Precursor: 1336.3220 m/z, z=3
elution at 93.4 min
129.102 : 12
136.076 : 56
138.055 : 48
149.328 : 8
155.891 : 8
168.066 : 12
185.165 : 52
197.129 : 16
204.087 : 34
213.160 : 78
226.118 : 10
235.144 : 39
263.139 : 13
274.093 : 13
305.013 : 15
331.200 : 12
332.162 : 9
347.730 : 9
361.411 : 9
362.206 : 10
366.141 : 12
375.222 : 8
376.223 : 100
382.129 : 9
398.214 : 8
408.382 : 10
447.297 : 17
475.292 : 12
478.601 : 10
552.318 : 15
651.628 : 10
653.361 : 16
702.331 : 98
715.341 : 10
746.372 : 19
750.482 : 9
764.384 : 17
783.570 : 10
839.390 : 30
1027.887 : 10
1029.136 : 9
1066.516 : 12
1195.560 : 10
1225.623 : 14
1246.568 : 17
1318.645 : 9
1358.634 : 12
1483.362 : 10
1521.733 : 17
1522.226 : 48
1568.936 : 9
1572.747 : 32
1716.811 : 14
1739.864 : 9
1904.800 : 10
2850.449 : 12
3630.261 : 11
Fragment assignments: 375.22 is y3 +VEK; 702.33 is y6 +PDD; 839.39 is y7 +H; 1066.52 is y9 +QV; 1195.56 is y10 +E; 1358.63 is y11 +Y; 1572.75 is y13 +TL; 1716.81 is y15 +GS; 1521.73 is y26^2; 213.16 is b2 +VI; 376.22 is b3 +Y; 475.29 is b4 +V; 764.38 is b7 +SDS; 129.10 is y1-H2O; 746.37 is b7-H2O; 185.17 is a2; 447.30 is a4; 197.13 is internal-PV; 226.12 is internal-QP; 235.14 is internal-YV-CO; 263.14 is internal-YV; 552.32 is internal-PVLNQ; 136.08 is Y immonium; 1522.23 is y26^2 iso1
Ranking:
#1 VIYVSDSVTPVLNQPQSEWFGSTLYEQVHPDDVEK as its M+1 isotope	medium, 75%
#2 VIYVSDSVTPVLNQPQ[Deamidated]SEWFGSTLYEQVHPDDVEK	very low, 15%
Observed mass: 4005.944 Da (M+1 peak)

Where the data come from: The sample was prepared from Homo sapiens. Experimental condition: material: kidney tissue; method: LC-MS/MS, Q Exactive HF. Digestion was done with trypsin. The method of fragmentation was HCD.